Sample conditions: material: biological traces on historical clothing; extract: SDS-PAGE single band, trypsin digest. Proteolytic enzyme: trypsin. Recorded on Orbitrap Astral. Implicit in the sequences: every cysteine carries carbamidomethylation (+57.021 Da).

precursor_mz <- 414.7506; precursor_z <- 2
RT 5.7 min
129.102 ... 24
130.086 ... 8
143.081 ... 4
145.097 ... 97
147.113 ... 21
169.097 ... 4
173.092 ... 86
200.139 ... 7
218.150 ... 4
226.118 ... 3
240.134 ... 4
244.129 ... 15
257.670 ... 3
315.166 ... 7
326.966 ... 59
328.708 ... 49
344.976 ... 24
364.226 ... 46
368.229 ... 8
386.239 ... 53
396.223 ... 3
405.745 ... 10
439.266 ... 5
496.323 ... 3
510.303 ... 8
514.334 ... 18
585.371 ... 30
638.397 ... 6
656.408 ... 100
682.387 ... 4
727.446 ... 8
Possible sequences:
* TAAAKPAAK (highly likely)
* ATAAKPAAK (less likely)
More than one peptide fits the precursor and some of the fragments.
Modifications: none | Chemical formula: C36H65N11O11 | Calculated monoisotopic mass: 827.4865 Da | Precursor mass error: +0.2 ppm | Matched intensity: 85% | Bond coverage: 7 of 8 | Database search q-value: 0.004
Interpreted peaks for the leading candidate: 129.10 is y1-H2O | 130.09 is y1-NH3 | 143.08 is internal-AA | 145.10 is a2 | 147.11 is y1 | 169.10 is internal-PA | 173.09 is b2 | 200.14 is y2-H2O | 218.15 is y2 | 226.12 is b3-H2O | 240.13 is internal-PAA | 244.13 is b3 | 257.67 is y5++ | 315.17 is b4 | 328.71 is y7++ | 364.23 is y8++ | 368.23 is y4-H2O | 386.24 is y4 | 405.75 is parent-H2O++ | 514.33 is y5 | 585.37 is y6 | 656.41 is y7 | 682.39 is b8 | 727.45 is y8